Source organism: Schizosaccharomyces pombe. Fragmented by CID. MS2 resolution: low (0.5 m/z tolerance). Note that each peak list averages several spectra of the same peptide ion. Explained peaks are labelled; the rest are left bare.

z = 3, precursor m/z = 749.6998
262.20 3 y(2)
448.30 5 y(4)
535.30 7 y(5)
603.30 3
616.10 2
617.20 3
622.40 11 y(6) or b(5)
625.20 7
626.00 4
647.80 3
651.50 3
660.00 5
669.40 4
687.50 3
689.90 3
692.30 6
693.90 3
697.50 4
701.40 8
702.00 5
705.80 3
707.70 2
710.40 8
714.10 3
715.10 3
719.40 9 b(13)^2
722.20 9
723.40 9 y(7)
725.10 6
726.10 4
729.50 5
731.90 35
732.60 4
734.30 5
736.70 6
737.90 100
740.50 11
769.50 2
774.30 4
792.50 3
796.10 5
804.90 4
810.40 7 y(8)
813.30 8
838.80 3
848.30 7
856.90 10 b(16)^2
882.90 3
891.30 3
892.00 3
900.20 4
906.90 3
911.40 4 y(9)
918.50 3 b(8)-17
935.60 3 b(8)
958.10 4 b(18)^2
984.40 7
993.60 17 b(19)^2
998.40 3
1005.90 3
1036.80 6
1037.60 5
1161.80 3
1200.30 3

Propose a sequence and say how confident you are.
HNQEILLSLNSSTSTSSDASR
Posterior probability: 0.99

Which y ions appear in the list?
y2, y4, y5, y7, y8 and y9.

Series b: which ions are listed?
b8, b13, b16, b18 and b19.

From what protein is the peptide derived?
Nucleoporin alm1 (alm1, Q9UTK5), residues 1301 to 1321.